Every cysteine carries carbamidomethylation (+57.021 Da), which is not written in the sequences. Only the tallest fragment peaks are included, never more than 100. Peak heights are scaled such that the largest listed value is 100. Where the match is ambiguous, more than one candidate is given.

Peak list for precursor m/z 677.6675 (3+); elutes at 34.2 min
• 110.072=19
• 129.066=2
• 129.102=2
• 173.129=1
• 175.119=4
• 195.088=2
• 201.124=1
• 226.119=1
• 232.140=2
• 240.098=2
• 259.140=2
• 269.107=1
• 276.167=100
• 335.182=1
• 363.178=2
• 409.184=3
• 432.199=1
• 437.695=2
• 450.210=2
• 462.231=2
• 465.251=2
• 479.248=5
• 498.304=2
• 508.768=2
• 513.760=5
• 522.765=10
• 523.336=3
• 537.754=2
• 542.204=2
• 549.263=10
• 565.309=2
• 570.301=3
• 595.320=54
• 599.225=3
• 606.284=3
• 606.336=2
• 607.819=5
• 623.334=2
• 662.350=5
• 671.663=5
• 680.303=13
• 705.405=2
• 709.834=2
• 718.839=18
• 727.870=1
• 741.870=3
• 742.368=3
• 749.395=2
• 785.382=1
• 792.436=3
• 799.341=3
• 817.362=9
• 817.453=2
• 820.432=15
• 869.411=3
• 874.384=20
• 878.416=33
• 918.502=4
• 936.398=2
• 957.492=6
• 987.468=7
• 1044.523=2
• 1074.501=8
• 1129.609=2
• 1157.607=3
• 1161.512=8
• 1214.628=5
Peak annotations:
- 276.167: y(2)+
- 595.320: b(5)+
- 878.416: b(17)++
- 874.384: y(8)+
- 110.072: imm H
- 718.839: y(14)++
- 820.432: b(8)+
- 680.303: y(6)+
- 549.263: y(5)+
- 522.765: b(10)++
- 817.362: y(7)+
- 1074.501: y(10)+
- 987.468: y(9)+
- 957.492: b(9)+
- 1214.628: b(12)+
- 607.819: b(12)++
- 479.248: b(9)++
- 671.663: precursor-H2O+++
- 513.760: b(10)-H2O++
- 175.119: y(1)+
- 409.184: y(7)++
- 792.436: a(8)+
- 570.301: b(11)-H2O++
- 869.411: b(17)-H2O++
- 742.368: b(14)++ iso1
- 606.284: y(11)++
- 1157.607: b(11)+
- 741.870: b(14)++
- 363.178: internal-PGAH
- 129.066: internal-GA
- 195.088: internal-GH
- 709.834: y(14)-H2O++
- 537.754: y(10)++
- 437.695: y(8)++
- 462.231: y(4)+
- 450.210: internal-PGAHS
- 1044.523: b(10)+
- 749.395: b(7)+
- 259.140: y(2)-NH3+
- 1129.609: a(11)+
- 785.382: b(15)++
- 226.119: internal-PGA
- 173.129: internal-SL-CO
- 201.124: internal-SL
- 269.107: internal-HM
Interpretation: [-17.0265]-QIVRDPGAHSLGHMSADTR (confidence 0.99)
Elemental formula: C84H135N29O28S
Theoretical neutral mass: 2029.9752 Da
Mass error: +2.7 ppm
Backbone bonds with an ion: 12 of 18
From protein: Transcription factor 20 (TCF20, Q9UGU0)
Protein positions: 875-893

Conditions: The sample was obtained from Homo sapiens. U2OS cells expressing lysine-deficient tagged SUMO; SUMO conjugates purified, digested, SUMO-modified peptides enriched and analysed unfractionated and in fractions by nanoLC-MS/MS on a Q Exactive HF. The sample: strain: U2OS; material: cells; method: Q Exactive HF. Proteins were cut into peptides with trypsin. Precursor fragmentation: HCD.